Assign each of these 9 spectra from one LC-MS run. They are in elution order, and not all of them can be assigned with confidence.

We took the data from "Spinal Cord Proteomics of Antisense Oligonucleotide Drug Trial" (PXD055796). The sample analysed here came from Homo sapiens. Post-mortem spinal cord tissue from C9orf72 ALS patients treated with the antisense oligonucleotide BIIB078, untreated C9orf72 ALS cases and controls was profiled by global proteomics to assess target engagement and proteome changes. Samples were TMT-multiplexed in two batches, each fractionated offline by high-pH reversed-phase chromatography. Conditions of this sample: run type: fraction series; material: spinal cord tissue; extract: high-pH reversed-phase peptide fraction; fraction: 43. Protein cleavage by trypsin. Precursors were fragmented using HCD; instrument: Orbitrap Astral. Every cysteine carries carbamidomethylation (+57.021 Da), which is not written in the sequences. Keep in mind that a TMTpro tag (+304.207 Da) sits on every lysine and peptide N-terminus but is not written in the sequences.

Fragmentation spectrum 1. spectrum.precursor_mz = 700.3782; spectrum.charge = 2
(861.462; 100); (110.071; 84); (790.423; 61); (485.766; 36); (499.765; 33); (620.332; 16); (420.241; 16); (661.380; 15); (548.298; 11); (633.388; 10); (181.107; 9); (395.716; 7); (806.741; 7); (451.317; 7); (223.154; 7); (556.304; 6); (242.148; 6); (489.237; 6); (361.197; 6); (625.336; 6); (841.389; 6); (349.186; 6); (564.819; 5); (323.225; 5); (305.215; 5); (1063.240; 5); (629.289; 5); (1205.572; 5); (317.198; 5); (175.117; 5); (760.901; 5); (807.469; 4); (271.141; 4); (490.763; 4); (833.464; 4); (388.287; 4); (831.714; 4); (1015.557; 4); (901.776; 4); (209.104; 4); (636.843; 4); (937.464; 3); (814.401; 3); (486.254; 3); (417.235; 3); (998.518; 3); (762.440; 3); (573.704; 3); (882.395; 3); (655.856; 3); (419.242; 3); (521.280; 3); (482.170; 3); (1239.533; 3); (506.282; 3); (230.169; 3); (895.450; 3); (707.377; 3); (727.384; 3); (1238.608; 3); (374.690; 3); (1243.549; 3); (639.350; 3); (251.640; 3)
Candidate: DQLEAHIQAA
How sure: secure, 99%
Modifications: only the fixed ones; Matched intensity: 65%; Backbone bonds with an ion: 9 of 9; From protein: Laminin subunit alpha-5 (LAMA5, O15230); Taxon: Homo sapiens; Neutral mass: 1398.742 Da
Fragment annotation: y9²⁺ (490.763), b1 (420.241), b2 (548.298), b3 (661.380), b4 (790.423), b5 (861.462), b6 (998.518), b6²⁺ (499.765), b7²⁺ (556.304), b8²⁺ (620.332), b9²⁺ (655.856), y3-H2O (271.141), a3 (633.388), a5 (833.464), internal-AH-CO (181.107), internal-AH (209.104), internal-QL (242.148), immonium H (110.071), cleaved tag (305.215)

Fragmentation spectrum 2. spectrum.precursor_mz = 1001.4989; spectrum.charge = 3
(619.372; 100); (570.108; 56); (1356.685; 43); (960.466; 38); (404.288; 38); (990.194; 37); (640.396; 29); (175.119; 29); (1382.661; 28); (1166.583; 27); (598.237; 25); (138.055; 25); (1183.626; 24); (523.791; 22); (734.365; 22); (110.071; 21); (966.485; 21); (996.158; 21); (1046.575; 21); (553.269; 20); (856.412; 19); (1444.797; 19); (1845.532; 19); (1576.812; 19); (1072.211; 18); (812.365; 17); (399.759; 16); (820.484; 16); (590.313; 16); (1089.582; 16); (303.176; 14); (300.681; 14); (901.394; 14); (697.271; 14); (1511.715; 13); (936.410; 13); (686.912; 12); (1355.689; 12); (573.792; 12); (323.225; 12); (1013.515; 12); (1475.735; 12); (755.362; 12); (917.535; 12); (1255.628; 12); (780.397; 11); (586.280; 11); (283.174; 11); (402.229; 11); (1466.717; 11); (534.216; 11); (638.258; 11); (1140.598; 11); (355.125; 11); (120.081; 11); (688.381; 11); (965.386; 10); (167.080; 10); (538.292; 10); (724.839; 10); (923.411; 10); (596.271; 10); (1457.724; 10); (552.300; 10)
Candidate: VGGTPSREQ(deam)DAAQTDGLRTTTSYQR at M+2
How sure: uncertain, 40%
Alternative assignments: VGGTPSREQDAAQ(deam)TDGLRTTTSYQR at M+2 (outside chance, 25%); VGGTPSREQDAAQTDGLRTTTSYQR at M+3 (outside chance, 10%); something else (outside chance, 25%)
Deamidation and a 13C precursor both add about 1 Da.
Neutral mass: 3001.475 Da (M+2 peak)
Fragment annotation for the first candidate: y1 (175.119), y2 (303.176), y4 (553.269), y6 (755.362), y7 (856.412), b1 (404.288), b4 (619.372), b12-NH3 (1457.724)

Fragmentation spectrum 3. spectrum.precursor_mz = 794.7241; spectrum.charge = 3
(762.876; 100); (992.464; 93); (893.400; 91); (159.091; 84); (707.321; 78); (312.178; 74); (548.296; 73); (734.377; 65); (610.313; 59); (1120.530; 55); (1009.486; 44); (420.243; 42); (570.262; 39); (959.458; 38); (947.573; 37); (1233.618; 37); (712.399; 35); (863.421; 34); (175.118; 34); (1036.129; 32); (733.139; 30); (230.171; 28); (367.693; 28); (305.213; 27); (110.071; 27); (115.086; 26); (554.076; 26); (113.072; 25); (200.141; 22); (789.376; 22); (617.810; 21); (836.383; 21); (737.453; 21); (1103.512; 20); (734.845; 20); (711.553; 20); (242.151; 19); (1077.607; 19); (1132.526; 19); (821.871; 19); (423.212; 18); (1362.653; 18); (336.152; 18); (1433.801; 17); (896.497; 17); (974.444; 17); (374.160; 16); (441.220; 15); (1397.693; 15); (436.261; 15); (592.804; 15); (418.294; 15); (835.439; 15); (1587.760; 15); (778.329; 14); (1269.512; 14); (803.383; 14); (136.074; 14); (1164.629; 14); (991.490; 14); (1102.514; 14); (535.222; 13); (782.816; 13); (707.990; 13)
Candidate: DQWEERIQVWHEEHR at M+1
How sure: favoured, 80%
Alternative assignments: DQWEERIQ(deam)VWHEEHR (outside chance, 5%)
Deamidation and a 13C precursor both add about 1 Da.
From protein: Moesin (MSN, P26038); Taxon: Homo sapiens; Neutral mass: 2381.150 Da (M+1 peak)
Fragment annotation for the first candidate: y1 (175.118), y2 (312.178), y3 (441.220), y4 (570.262), y5 (707.321), y6 (893.400), y8 (1120.530), y9 (1233.618), b1 (420.243), b2 (548.296), b3 (734.377), b4 (863.421), b5 (992.464), y3-H2O (423.212), y8-H2O (1102.514), b5-H2O (974.444), internal-IQ (242.151), immonium H (110.071), immonium W (159.091), cleaved tag (305.213), y8-H2O+i (1103.512)

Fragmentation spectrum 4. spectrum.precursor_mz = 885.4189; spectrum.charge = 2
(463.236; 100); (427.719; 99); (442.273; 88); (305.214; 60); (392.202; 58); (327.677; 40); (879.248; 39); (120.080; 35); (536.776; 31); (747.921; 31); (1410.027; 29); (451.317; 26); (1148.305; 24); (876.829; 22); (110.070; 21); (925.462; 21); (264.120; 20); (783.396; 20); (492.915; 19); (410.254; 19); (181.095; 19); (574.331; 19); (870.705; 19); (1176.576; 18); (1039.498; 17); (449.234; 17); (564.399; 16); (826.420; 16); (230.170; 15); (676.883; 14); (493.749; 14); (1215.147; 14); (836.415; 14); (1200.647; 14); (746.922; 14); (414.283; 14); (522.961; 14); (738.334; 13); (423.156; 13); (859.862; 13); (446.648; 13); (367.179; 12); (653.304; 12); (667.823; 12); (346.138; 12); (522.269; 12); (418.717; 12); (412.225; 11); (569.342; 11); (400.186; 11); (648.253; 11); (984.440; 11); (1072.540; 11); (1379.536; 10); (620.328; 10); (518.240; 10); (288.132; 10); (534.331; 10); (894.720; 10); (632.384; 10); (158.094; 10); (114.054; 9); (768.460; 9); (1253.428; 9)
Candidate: HPDEAAFFDTASTG
How sure: favoured, 80%
Alternative assignments: something else (outside chance, 20%)
Neutral mass: 1768.823 Da
Fragment annotation: y3 (264.120), b1 (442.273), b4 (783.396), b6 (925.462), b7 (1072.540), b7²⁺ (536.776), b9²⁺ (667.823), b5-H2O (836.415), a1 (414.283), immonium H (110.070), immonium F (120.080), cleaved tag (305.214)

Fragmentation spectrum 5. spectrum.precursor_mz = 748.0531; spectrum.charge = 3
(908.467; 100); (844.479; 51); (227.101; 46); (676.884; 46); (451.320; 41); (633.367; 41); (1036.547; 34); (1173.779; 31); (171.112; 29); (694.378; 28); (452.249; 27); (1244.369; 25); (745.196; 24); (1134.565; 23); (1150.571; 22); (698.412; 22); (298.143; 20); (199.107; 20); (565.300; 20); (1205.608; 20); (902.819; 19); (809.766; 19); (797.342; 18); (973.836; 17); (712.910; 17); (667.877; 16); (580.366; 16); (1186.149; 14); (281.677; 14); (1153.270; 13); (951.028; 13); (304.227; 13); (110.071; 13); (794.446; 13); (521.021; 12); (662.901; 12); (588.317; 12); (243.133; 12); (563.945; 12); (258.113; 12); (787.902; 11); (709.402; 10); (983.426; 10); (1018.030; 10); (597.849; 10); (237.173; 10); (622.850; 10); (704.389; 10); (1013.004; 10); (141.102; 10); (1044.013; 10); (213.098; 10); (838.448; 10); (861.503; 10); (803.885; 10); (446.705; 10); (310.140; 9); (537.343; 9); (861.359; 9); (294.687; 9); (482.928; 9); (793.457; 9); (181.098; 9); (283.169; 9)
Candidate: M(ox)IEVDPEAPTEEEK at M+1
How sure: secure, 99%
Modifications: oxidation on M1; Matched intensity: 32%; Backbone bonds with an ion: 9 of 13; From protein: Inositol-trisphosphate 3-kinase B (ITPKB, P27987); Taxon: Homo sapiens; Neutral mass: 2241.137 Da (M+1 peak)
Fragment annotation: y1 (451.320), y2 (580.366), y3 (709.402), y4 (838.448), y6 (1036.547), b1 (452.249), b3 (694.378), b5 (908.467), b7 (1134.565), b8 (1205.608), y2-H2O²⁺ (281.677), b5-CH4SO (844.479), a2 (537.343)

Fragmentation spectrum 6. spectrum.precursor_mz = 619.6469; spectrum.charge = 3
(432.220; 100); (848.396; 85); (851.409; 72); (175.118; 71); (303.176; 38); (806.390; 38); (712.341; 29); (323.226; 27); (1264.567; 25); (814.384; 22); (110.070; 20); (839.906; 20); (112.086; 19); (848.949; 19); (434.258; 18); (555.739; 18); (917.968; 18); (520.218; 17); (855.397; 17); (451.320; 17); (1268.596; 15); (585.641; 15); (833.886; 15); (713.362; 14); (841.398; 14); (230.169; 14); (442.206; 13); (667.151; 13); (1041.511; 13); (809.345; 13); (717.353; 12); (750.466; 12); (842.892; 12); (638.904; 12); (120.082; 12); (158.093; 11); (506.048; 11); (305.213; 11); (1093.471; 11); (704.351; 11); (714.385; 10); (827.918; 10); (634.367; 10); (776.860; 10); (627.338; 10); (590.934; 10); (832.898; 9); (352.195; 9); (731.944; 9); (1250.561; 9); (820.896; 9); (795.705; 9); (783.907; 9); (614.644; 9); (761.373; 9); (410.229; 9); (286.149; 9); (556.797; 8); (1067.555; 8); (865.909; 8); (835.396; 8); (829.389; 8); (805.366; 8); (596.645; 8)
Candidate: ELSLAGNELGDEGAR with a sodium ion in place of a proton (+21.982 Da) (unlocalised)
How sure: probable, 90%
From protein: Ribonuclease inhibitor (RNH1, P13489); Taxon: Homo sapiens; Neutral mass: 1855.919 Da
Fragment annotation: y1 (175.118), y3 (303.176), y4 (432.220), y7 (717.353), y10²⁺ (520.218), y11²⁺ (555.739), y14²⁺ (712.341), b1 (434.258), b3 (634.367), y1-NH3 (158.093), y3-NH3 (286.149), immonium R-NH3 (112.086), cleaved tag (305.213)

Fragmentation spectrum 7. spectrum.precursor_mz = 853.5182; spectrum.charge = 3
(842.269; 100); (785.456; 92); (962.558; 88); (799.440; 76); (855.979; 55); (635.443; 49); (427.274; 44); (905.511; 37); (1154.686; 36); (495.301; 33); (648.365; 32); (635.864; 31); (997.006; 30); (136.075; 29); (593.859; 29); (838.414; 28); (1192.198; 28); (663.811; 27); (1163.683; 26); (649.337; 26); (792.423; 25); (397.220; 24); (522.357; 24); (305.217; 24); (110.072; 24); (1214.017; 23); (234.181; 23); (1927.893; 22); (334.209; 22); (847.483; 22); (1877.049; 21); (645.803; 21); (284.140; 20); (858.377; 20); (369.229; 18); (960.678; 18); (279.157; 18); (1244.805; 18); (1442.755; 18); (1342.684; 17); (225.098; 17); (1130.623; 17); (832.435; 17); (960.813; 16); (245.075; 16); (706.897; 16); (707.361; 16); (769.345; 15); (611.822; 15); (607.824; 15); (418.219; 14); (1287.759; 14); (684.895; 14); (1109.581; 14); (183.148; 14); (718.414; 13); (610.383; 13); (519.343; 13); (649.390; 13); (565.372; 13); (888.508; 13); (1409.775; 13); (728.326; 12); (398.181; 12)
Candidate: KDHSHTPWIVIIAK at M+1
How sure: uncertain, 45%
Alternative assignments: something else (uncertain, 55%)
Neutral mass: 2557.533 Da (M+1 peak)
Fragment annotation: y2 (522.357), y3 (635.443), y6 (960.678), b3²⁺ (495.301), b8²⁺ (799.440), b9²⁺ (855.979), b10²⁺ (905.511), y7-NH3²⁺ (565.372), b9-NH3²⁺ (847.483), internal-PWI (397.220), immonium H (110.072)

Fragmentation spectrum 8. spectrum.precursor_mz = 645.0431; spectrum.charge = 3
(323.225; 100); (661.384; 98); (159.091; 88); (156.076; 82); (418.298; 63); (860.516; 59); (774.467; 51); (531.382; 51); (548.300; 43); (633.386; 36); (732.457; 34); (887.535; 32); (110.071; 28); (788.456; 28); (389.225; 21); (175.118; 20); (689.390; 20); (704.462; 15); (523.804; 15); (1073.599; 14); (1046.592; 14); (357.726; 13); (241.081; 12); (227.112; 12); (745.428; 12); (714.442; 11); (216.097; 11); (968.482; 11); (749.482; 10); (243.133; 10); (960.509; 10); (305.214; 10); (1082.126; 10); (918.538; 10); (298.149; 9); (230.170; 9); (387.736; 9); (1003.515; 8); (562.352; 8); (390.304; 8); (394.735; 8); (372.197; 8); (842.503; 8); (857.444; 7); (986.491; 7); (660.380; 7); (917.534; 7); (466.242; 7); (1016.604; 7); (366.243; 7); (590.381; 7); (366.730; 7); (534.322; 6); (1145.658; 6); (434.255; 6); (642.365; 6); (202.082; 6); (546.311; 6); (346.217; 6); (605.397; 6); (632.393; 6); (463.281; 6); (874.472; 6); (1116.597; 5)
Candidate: ENLLLEEELRGRR at M+2
How sure: probable, 90%
Modifications: only the fixed ones; Matched intensity: 24%; Backbone bonds with an ion: 7 of 12; From protein: Synemin (SYNM, O15061); Taxon: Homo sapiens; Neutral mass: 1932.107 Da (M+2 peak)
Fragment annotation: y1 (175.118), b1 (434.255), b2 (548.300), b3 (661.384), b4 (774.467), b5 (887.535), b6 (1016.604), a3 (633.386), cleaved tag (305.214)

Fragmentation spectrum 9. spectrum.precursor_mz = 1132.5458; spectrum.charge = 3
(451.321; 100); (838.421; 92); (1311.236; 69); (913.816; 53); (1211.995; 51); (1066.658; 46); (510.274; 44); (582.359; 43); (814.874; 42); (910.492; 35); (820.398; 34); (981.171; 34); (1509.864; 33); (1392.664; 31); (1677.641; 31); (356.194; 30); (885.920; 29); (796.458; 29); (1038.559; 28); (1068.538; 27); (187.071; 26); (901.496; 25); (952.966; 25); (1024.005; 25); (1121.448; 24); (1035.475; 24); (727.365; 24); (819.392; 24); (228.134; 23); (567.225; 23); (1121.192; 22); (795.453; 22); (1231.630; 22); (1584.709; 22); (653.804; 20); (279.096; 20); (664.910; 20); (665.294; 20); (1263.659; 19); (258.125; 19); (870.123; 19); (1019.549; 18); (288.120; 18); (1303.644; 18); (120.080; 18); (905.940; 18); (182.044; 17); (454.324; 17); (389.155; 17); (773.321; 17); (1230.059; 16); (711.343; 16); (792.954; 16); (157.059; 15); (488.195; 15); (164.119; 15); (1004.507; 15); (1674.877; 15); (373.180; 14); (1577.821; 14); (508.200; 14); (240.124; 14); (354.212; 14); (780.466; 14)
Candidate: ESSETPDQFMTADETRN(deam)LQNVDMK
How sure: uncertain, 60%
Alternative assignments: ESSETPDQ(deam)FMTADETRNLQNVDMK (outside chance, 15%); ESSETPDQFMTADETRNLQNVDMK at M+1 (outside chance, 5%); something else (outside chance, 20%)
Deamidation and a 13C precursor both add about 1 Da.
Neutral mass: 3394.616 Da
Fragment annotation for the first candidate: y1 (451.321), y2 (582.359), y4 (796.458), y5 (910.492), y6 (1038.559), b5 (838.421), b5-H2O (820.398), internal-TAD (288.120), internal-LQN (356.194), immonium F (120.080)